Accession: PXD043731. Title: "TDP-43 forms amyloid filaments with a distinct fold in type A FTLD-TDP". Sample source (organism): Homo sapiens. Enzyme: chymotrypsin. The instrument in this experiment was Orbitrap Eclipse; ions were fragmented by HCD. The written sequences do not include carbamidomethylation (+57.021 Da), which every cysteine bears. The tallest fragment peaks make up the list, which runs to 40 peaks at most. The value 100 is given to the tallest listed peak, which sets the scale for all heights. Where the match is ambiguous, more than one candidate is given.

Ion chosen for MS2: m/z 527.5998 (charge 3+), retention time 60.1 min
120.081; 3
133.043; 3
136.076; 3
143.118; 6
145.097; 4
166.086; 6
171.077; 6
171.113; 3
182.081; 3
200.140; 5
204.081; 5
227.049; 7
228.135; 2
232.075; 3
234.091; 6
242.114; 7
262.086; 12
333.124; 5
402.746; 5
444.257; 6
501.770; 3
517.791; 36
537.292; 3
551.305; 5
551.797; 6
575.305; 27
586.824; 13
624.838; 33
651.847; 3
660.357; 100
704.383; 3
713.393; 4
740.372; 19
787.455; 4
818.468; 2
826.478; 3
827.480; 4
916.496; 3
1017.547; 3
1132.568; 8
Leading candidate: TCAVDTENIRRVF - 99%
Molecular formula: C66H109N21O22S
Precursor mass error: -0.1 ppm
Cleavages seen: 7 of 12
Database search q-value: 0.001
Observed mass: 1579.778 Da
Order not fixed by the main ion series: T6-E7, N8-V12
Marked peaks: 120.08 [imm. F], 133.04 [imm. C(cam)], 143.12 [int. AV-CO], 166.09 [y1], 171.11 [int. AV], 200.14 [int. NI-CO], 204.08 [int. CA-CO], 228.14 [int. NI], 232.08 [int. CA], 234.09 [a2], 262.09 [b2], 333.12 [b3], 402.75 [y6 2+], 517.79 [y8 2+], 575.31 [y9 2+], 624.84 [y10 2+], 651.85 [y11-NH3 2+], 660.36 [y11 2+], 740.37 [y12 2+], 787.46 [y6-NH3], 916.50 [y7-NH3], 1017.55 [y8-NH3], 1132.57 [y9-NH3]